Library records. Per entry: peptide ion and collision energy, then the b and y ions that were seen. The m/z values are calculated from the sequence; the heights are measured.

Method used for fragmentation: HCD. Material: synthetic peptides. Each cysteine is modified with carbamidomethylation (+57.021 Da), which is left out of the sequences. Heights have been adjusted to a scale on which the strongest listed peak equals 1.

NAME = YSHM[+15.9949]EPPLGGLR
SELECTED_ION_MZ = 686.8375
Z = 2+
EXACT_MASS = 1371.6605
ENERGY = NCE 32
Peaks
709.436 = 1.000 "y7+"
561.790 = 0.432 "y10++"
838.478 = 0.308 "y8+"
388.162 = 0.229 "b3+"
985.514 = 0.209 "y9+"
605.306 = 0.123 "y11++"
664.240 = 0.105 "b5+"
612.383 = 0.087 "y6+"
535.197 = 0.083 "b4+"
175.119 = 0.078 "y1+"
402.246 = 0.060 "y4+"
355.221 = 0.034 "y7++"
345.224 = 0.018 "y3+"
1122.572 = 0.016 "y10+"
515.330 = 0.012 "y5+"
251.103 = 0.008 "b2+"
288.203 = 0.008 "y2+"
493.260 = 0.006 "y9++"
971.429 = 0.005 "b8+"

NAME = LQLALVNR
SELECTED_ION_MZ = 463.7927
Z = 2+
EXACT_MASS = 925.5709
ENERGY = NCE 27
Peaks
685.436 = 1.000 "y6+"
242.150 = 0.504 "b2+"
572.352 = 0.404 "y5+"
501.314 = 0.161 "y4+"
388.230 = 0.110 "y3+"
355.234 = 0.080 "b3+"
813.494 = 0.047 "y7+"
289.162 = 0.041 "y2+"
175.119 = 0.035 "y1+"
426.271 = 0.025 "b4+"
407.251 = 0.018 "y7++"
343.221 = 0.006 "y6++"
286.679 = 0.005 "y5++"
539.355 = 0.005 "b5+"
251.161 = 0.003 "y4++"

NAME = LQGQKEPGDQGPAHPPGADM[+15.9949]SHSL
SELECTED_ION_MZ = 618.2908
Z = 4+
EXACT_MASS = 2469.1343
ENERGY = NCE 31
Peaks
893.894 = 1.000 "y18++"
514.229 = 0.861 "y10++"
242.150 = 0.636 "b2+"
1027.451 = 0.619 "y10+"
443.225 = 0.616 "y4+"
743.671 = 0.606 "y22+++"
110.071 = 0.400 "imm(H)"
695.314 = 0.375 "y14++"
751.343 = 0.205 "b22+++"
930.399 = 0.188 "y9+"
759.344 = 0.186 "y15++"
722.352 = 0.178 "b14++"
684.367 = 0.169 "b6+"
666.804 = 0.162 "y13++"
681.978 = 0.160 "y20+++"
845.368 = 0.154 "y17++"
596.265 = 0.142 "y18+++"
958.416 = 0.123 "y19++"
590.260 = 0.121 "y5+"
219.134 = 0.115 "y2+"
786.357 = 0.111 "y23+++"
816.857 = 0.088 "y16++"
780.354 = 0.088 "b23+++"
356.193 = 0.084 "y3+"
582.759 = 0.079 "y11++"
465.703 = 0.078 "y9++"
953.469 = 0.073 "b9+"
1022.463 = 0.072 "y20++"
299.171 = 0.072 "b3+"
569.778 = 0.070 "b11++"
833.346 = 0.067 "y8+"
477.238 = 0.037 "b9++"
1164.510 = 0.035 "y11+"
444.872 = 0.034 "y13+++"
776.324 = 0.032 "y7+"
342.687 = 0.030 "b6++"
427.230 = 0.030 "b4+"
676.646 = 0.027 "b20+++"

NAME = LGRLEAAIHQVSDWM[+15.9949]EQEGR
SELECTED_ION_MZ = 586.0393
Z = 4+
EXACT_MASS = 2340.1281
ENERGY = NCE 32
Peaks
695.875 = 1.000 "b13++"
618.284 = 0.856 "y5+"
545.312 = 0.416 "b10++"
489.242 = 0.409 "y4+"
594.846 = 0.290 "b11++"
788.915 = 0.261 "b14++"
824.499 = 0.256 "b8+"
361.183 = 0.240 "y3+"
232.140 = 0.177 "y2+"
638.362 = 0.148 "b12++"
481.283 = 0.147 "b9++"
961.558 = 0.117 "b9+"
711.415 = 0.094 "b7+"
765.320 = 0.083 "y6+"
862.433 = 0.073 "b15++"
175.119 = 0.061 "y1+"
383.163 = 0.043 "y6++"
171.113 = 0.040 "b2+"
440.298 = 0.033 "b4+"
569.341 = 0.032 "b5+"
245.124 = 0.030 "y4++"
926.954 = 0.026 "b16++"
476.203 = 0.024 "y7++"
1188.685 = 0.024 "b11+"
526.279 = 0.022 "b14+++"

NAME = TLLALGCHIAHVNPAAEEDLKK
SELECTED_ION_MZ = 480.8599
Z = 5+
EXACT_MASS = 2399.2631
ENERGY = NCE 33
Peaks
215.139 = 1.000 "b2+"
832.441 = 0.765 "y7+"
500.769 = 0.606 "y9++"
594.321 = 0.543 "b11++"
1000.531 = 0.535 "y9+"
147.113 = 0.363 "y1+"
275.208 = 0.333 "y2+"
761.404 = 0.319 "y6+"
388.292 = 0.291 "y3+"
632.361 = 0.285 "y5+"
503.319 = 0.239 "y4+"
630.316 = 0.237 "y17+++"
668.011 = 0.215 "y18+++"
903.478 = 0.211 "y8+"
691.690 = 0.193 "y19+++"
381.206 = 0.168 "y6++"
836.444 = 0.165 "y15++"
1114.574 = 0.157 "y10+"
194.650 = 0.149 "y3++"
557.791 = 0.127 "y10++"
944.970 = 0.117 "y17++"
607.325 = 0.100 "y11++"
328.223 = 0.096 "b3+"
396.550 = 0.094 "b11+++"
711.373 = 0.092 "y13++"
372.196 = 0.083 "y10+++"
700.877 = 0.063 "b13++"
767.915 = 0.057 "y14++"
557.965 = 0.056 "y15+++"
334.182 = 0.041 "y9+++"
675.854 = 0.036 "y12++"
1213.642 = 0.031 "y11+"
1187.635 = 0.030 "b11+"
316.684 = 0.027 "y5++"

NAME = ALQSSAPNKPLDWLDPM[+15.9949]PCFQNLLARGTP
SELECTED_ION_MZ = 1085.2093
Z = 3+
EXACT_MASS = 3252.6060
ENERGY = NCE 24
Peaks
809.397 = 1.000 "y14++"
1636.833 = 0.496 "b15+"
687.353 = 0.373 "y12++"
1373.699 = 0.314 "y12+"
1348.670 = 0.208 "y23++"
1521.806 = 0.138 "b14+"
1617.788 = 0.133 "y14+"
501.278 = 0.114 "y5+"
940.964 = 0.108 "b17++"
1222.643 = 0.107 "b12+"
558.288 = 0.106 "b6+"
614.362 = 0.103 "y6+"
866.911 = 0.096 "y15++"
1016.493 = 0.083 "y17++"
704.865 = 0.072 "b13++"
1732.815 = 0.069 "y15+"
818.920 = 0.067 "b15++"
841.489 = 0.061 "y8+"
1116.616 = 0.056 "y10+"
185.128 = 0.054 "b2+"
430.241 = 0.051 "y4+"
1408.722 = 0.048 "b13+"
1384.188 = 0.045 "y24++"
1471.220 = 0.040 "y26++"
274.140 = 0.039 "y3+"
116.071 = 0.032 "y1+"

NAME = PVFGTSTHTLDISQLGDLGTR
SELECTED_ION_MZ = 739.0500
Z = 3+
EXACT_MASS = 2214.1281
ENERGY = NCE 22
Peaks
618.321 = 1.000 "y6+"
1010.011 = 0.761 "y19++"
799.415 = 0.571 "b15++"
742.873 = 0.533 "b14++"
578.785 = 0.464 "b11++"
731.405 = 0.439 "y7+"
197.128 = 0.426 "b2+"
946.495 = 0.315 "y9+"
635.327 = 0.275 "b12++"
678.843 = 0.227 "b13++"
936.477 = 0.181 "y18++"
859.463 = 0.179 "y8+"
333.188 = 0.156 "y3+"
446.272 = 0.145 "y4+"
1059.545 = 0.118 "y20++"
1059.579 = 0.118 "y10+"
464.730 = 0.111 "b9++"
885.439 = 0.102 "b17++"
561.299 = 0.088 "y5+"
521.272 = 0.087 "b10++"
473.751 = 0.086 "y9++"
344.197 = 0.081 "b3+"
1174.606 = 0.080 "y11+"
1269.647 = 0.073 "b12+"
827.925 = 0.063 "b16++"
430.235 = 0.057 "y8++"
1156.563 = 0.056 "b11+"
907.966 = 0.051 "y17++"
857.442 = 0.047 "y16++"
941.981 = 0.042 "b18++"
1287.690 = 0.041 "y12+"
276.167 = 0.038 "y2+"
414.206 = 0.036 "b8++"
175.119 = 0.032 "y1+"
827.405 = 0.030 "b8+"
928.452 = 0.029 "b9+"
1356.679 = 0.025 "b13+"
401.218 = 0.024 "b4+"
502.266 = 0.022 "b5+"
970.492 = 0.022 "b19++"
530.293 = 0.022 "y10++"
763.402 = 0.021 "y14++"
1388.738 = 0.020 "y13+"

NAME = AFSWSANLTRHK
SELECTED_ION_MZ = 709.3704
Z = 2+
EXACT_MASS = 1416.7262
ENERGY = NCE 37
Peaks
926.517 = 1.000 "y8+"
219.113 = 0.510 "b2+"
839.485 = 0.468 "y7+"
768.448 = 0.338 "y6+"
1199.628 = 0.334 "y10+"
306.145 = 0.248 "b3+"
541.320 = 0.233 "y4+"
1112.596 = 0.213 "y9+"
654.405 = 0.163 "y5+"
284.172 = 0.157 "y2+"
440.273 = 0.098 "y3+"
600.318 = 0.094 "y10++"
147.113 = 0.080 "y1+"
556.802 = 0.067 "y9++"
463.762 = 0.065 "y8++"
1134.569 = 0.043 "b10+"
673.852 = 0.030 "y11++"
420.246 = 0.027 "y7++"
1271.628 = 0.015 "b11+"
492.224 = 0.011 "b4+"
384.727 = 0.009 "y6++"
579.256 = 0.009 "b5+"
650.293 = 0.007 "b6+"
877.420 = 0.007 "b8+"

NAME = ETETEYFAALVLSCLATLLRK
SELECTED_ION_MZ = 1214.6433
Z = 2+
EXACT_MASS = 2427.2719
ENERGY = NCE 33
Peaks
1174.698 = 1.000 "y10+"
1273.766 = 0.873 "y11+"
1061.614 = 0.721 "y9+"
1457.887 = 0.588 "y13+"
1386.850 = 0.573 "y12+"
1528.924 = 0.490 "y14+"
974.582 = 0.285 "y8+"
231.098 = 0.220 "b2+"
1675.993 = 0.215 "y15+"
753.294 = 0.183 "b6+"
1042.436 = 0.175 "b9+"
701.467 = 0.168 "y6+"
630.430 = 0.165 "y5+"
590.230 = 0.164 "b5+"
971.399 = 0.140 "b8+"
360.140 = 0.137 "b3+"
303.214 = 0.120 "y2+"
461.188 = 0.116 "b4+"
529.382 = 0.104 "y4+"
814.551 = 0.103 "y7+"
900.362 = 0.099 "b7+"
1155.520 = 0.078 "b10+"
416.298 = 0.070 "y3+"
1839.056 = 0.066 "y16+"
920.032 = 0.057 "y16++"
838.500 = 0.055 "y15++"
1254.589 = 0.026 "b11+"
1099.598 = 0.025 "y19++"
729.447 = 0.022 "y13++"
147.113 = 0.020 "y1+"

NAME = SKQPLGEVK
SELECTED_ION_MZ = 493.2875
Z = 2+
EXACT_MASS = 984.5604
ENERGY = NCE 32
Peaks
642.382 = 1.000 "y6+"
216.134 = 0.425 "b2+"
344.193 = 0.338 "b3+"
147.113 = 0.172 "y1+"
246.181 = 0.153 "y2+"
432.245 = 0.137 "y4+"
770.441 = 0.131 "y7+"
545.329 = 0.072 "y5+"
740.394 = 0.037 "b7+"
839.462 = 0.028 "b8+"
449.771 = 0.013 "y8++"
375.224 = 0.012 "y3+"

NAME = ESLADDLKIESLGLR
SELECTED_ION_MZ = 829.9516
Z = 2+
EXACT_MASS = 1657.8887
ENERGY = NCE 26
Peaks
787.467 = 1.000 "y7+"
915.562 = 0.642 "y8+"
674.383 = 0.610 "y6+"
721.914 = 0.581 "y13++"
1258.700 = 0.512 "y11+"
665.372 = 0.500 "y12++"
765.430 = 0.475 "y14++"
1028.646 = 0.469 "y9+"
1143.673 = 0.409 "y10+"
345.224 = 0.397 "y3+"
175.119 = 0.317 "y1+"
985.520 = 0.283 "b9+"
1329.737 = 0.280 "y12+"
545.341 = 0.243 "y5+"
631.257 = 0.235 "b6+"
1114.563 = 0.184 "b10+"
217.082 = 0.162 "b2+"
330.166 = 0.157 "b3+"
516.230 = 0.157 "b5+"
401.203 = 0.150 "b4+"
744.341 = 0.146 "b7+"
572.340 = 0.101 "y10++"

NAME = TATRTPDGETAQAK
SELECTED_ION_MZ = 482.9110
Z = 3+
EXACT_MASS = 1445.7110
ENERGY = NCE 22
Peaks
637.820 = 1.000 "y12++"
173.092 = 0.197 "b2+"
673.339 = 0.146 "y13++"
518.293 = 0.104 "y5+"
465.220 = 0.048 "b9++"
704.357 = 0.044 "y7+"
417.246 = 0.038 "y4+"
587.297 = 0.037 "y11++"
458.722 = 0.032 "y9++"
259.650 = 0.028 "y5++"
372.188 = 0.026 "b7++"
531.289 = 0.022 "b5+"
743.368 = 0.015 "b7+"
647.336 = 0.014 "y6+"
515.744 = 0.013 "b10++"
819.384 = 0.011 "y8+"
929.432 = 0.011 "b9+"
400.698 = 0.010 "b8++"
266.148 = 0.010 "b5++"
218.150 = 0.009 "y2+"
800.390 = 0.009 "b8+"
346.208 = 0.009 "y3+"
430.241 = 0.006 "b4+"
509.246 = 0.006 "y10++"
916.437 = 0.005 "y9+"
352.682 = 0.005 "y7++"
147.113 = 0.005 "y1+"
274.140 = 0.005 "b3+"
314.674 = 0.005 "b6++"
615.291 = 0.003 "b12++"
324.172 = 0.003 "y6++"
551.262 = 0.002 "b11++"
215.624 = 0.002 "b4++"
650.810 = 0.002 "b13++"
209.126 = 0.001 "y4++"
1101.517 = 0.001 "b11+"
1017.485 = 0.001 "y10+"